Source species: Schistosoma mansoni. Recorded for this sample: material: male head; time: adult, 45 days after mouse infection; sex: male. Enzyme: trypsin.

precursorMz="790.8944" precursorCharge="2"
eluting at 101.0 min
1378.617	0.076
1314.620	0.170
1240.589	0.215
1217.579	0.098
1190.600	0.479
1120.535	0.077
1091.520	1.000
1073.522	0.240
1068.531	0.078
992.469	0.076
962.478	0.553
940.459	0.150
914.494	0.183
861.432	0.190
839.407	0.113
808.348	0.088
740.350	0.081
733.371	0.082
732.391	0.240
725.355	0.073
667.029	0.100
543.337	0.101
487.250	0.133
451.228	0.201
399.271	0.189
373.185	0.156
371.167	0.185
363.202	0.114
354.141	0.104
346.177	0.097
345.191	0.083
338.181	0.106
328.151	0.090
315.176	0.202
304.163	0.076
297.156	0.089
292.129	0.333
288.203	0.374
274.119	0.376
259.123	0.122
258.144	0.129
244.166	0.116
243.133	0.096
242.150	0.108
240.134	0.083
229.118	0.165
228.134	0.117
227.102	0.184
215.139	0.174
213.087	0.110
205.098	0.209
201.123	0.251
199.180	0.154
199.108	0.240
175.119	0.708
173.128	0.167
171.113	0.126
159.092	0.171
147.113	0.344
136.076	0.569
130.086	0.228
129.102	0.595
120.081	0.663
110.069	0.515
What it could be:
#1 FGSVVETESEVELR - secure
Elemental formula: C68H109N17O26; Calculated monoisotopic mass: 1579.7730 Da; Bonds covered: 9 of 13; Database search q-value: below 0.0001
Marked peaks: 120.081 is imm. F, 175.119 is y1, 201.123 is internal-VE-CO, 205.098 is b2, 215.139 is internal-EL-CO, 229.118 is internal-VE, 243.133 is internal-EL, 274.119 is b3-H2O, 288.203 is y2, 292.129 is b3, 373.185 is b4-H2O, 732.391 is y6, 861.432 is y7, 962.478 is y8, 1073.522 is y9-H2O, 1091.520 is y9, 1190.600 is y10